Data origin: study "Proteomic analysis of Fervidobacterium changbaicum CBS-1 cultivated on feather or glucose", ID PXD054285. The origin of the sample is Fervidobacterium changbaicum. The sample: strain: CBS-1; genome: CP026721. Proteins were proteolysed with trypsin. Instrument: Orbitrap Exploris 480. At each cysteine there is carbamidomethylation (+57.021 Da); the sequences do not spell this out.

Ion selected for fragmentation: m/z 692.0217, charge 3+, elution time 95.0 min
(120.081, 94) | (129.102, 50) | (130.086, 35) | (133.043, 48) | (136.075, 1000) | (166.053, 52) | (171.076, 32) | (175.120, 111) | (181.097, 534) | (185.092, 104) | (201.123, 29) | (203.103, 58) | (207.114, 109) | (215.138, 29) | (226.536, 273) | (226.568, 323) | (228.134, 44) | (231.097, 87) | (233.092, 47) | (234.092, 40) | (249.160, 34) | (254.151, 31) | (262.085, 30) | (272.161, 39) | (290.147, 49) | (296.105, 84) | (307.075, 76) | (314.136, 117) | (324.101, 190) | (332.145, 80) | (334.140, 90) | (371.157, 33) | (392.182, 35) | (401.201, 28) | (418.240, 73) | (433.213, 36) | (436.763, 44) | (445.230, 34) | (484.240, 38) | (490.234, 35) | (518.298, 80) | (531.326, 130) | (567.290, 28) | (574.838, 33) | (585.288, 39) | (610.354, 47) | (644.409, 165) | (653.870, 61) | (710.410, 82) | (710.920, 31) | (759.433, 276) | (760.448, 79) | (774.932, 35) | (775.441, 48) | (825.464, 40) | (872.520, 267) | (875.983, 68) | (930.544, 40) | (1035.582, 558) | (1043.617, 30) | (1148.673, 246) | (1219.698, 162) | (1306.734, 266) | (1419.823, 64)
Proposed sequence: YCTTELSAIYLDILKDR, 0.99
Modified residues: only the fixed ones | Chemical formula: C92H148N22O30S | Precursor error: -0.9 ppm | Bond coverage: 15 of 16 | Protein: Isoleucine--tRNA ligase (ileS, A0ABX5QSI5) | Residues: 705-721 | Protein's organism: Fervidobacterium changbaicum | Residues whose order the peaks leave open: Y1-C2
Explained peaks:
(120.081, 94) (?) | (129.102, 50) (?) | (130.086, 35) (?) | (133.043, 48) (C(cam) immonium) | (136.075, 1000) (Y immonium) | (166.053, 52) (?) | (171.076, 32) (?) | (175.120, 111) (y1+) | (181.097, 534) (?) | (185.092, 104) (TT-H2O internal) | (201.123, 29) (LS internal) | (203.103, 58) (TT internal) | (207.114, 109) (?) | (215.138, 29) (?) | (226.536, 273) (?) | (226.568, 323) (?) | (228.134, 44) (?) | (231.097, 87) (TE internal) | (233.092, 47) (?) | (234.092, 40) (CT-CO internal) | (249.160, 34) (?) | (254.151, 31) (LSA-H2O internal) | (262.085, 30) (CT internal) | (272.161, 39) (LSA internal) | (290.147, 49) (y2+) | (296.105, 84) (a2+) | (307.075, 76) (?) | (314.136, 117) (TTE-H2O internal) | (324.101, 190) (b2+) | (332.145, 80) (TTE internal) | (334.140, 90) (?) | (371.157, 33) (?) | (392.182, 35) (YLD internal) | (401.201, 28) (ELSA internal) | (418.240, 73) (y3+) | (433.213, 36) (?) | (436.763, 44) (y7++) | (445.230, 34) (TTEL internal) | (484.240, 38) (?) | (490.234, 35) (?) | (518.298, 80) (y8++) | (531.326, 130) (y4+) | (567.290, 28) (?) | (574.838, 33) (y9++) | (585.288, 39) (?) | (610.354, 47) (y10++) | (644.409, 165) (y5+) | (653.870, 61) (y11++) | (710.410, 82) (y12++) | (710.920, 31) (?) | (759.433, 276) (y6+) | (760.448, 79) (?) | (774.932, 35) (y13++) | (775.441, 48) (?) | (825.464, 40) (y14++) | (872.520, 267) (y7+) | (875.983, 68) (y15++) | (930.544, 40) (?) | (1035.582, 558) (y8+) | (1043.617, 30) (?) | (1148.673, 246) (y9+) | (1219.698, 162) (y10+) | (1306.734, 266) (y11+) | (1419.823, 64) (y12+)